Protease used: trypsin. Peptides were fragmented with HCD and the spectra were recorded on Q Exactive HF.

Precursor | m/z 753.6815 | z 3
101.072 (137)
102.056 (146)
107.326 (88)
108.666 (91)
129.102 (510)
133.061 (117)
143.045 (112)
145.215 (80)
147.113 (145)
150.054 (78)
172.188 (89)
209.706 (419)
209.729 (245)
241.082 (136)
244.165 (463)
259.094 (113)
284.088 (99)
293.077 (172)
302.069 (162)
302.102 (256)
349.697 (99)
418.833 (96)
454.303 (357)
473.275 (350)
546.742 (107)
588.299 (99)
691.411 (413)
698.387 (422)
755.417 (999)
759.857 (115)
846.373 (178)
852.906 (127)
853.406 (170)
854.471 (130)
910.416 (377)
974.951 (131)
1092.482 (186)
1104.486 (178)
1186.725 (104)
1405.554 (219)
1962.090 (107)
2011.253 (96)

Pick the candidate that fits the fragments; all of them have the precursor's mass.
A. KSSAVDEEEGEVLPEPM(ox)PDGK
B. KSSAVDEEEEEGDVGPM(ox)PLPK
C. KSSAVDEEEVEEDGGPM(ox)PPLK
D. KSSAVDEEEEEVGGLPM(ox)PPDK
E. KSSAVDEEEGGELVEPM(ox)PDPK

The answer is B. Matched b and y fragment ions: 4 for A, 12 for B, 8 for C, 5 for D and 5 for E.

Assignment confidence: 99%
Peaks accounted for:
755.417,y7
129.102,y1-H2O
244.165,y2
698.387,y6
691.411,y7-CH4SO
454.303,y4
473.275,b5
1405.554,b13
846.373,b8
1104.486,b10
102.056,E immonium
147.113,y1
241.082,EE-H2O internal
854.471,y8
259.094,EE internal
349.697,y6^2
588.299,b6